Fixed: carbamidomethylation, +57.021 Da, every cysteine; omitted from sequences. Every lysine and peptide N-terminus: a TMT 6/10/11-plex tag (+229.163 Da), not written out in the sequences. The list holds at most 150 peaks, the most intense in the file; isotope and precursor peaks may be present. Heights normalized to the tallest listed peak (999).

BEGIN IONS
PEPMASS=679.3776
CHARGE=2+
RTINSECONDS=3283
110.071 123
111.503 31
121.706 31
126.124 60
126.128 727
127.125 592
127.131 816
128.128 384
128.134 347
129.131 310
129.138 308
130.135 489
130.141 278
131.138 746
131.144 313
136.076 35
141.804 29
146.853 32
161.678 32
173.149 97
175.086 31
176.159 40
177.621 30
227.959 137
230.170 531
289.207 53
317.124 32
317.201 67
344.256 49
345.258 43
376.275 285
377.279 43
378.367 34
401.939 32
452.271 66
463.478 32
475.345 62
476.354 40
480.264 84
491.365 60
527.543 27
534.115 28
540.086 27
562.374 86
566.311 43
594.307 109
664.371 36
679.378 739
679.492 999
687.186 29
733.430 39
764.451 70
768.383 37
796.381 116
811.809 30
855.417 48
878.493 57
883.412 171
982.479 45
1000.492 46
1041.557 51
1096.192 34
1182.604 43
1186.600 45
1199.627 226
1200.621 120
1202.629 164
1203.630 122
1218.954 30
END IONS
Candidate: SYNW(+15.99)SVK (fairly high, 90%)
PTMs: oxidation on W4
Calculated mass: 1356.7443 Da
Backbone bonds with an ion: 6 of 6
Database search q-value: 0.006
Protein match: Large ribosomal subunit protein eL37A (RpL37-1, Q9VXX8)
Residues: 46-52
Organism: Drosophila melanogaster
Order not fixed by the main ion series: none
Matched peaks:
mz,ion
127.131,reporter
131.138,reporter
679.378,prec^2
126.128,reporter
127.125,reporter
230.170,cleaved tag
130.135,reporter
128.128,reporter
128.134,reporter
131.144,reporter
129.131,reporter
129.138,reporter
376.275,y1
130.141,reporter
883.412,b5
796.381,b4
594.307,b3
562.374,y3
480.264,b2
764.451,y4
317.201,b1
452.271,a2
475.345,y2
126.124,reporter
878.493,y5
289.207,a1
1041.557,y6
855.417,a5
982.479,b6
377.279,y1 iso1
566.311,a3
768.383,a4
136.076,imm(Y)

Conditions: This one is from Drosophila melanogaster. The sample: material: embryos; time: 18-24 h after egg laying; extract: anti-HA immunoprecipitation; mixed conditions: BRWD3-HA IP and Oregon-R control IP, 3 replicates each. The peptides result from digestion with trypsin. Spectra were recorded on Orbitrap Fusion using HCD fragmentation.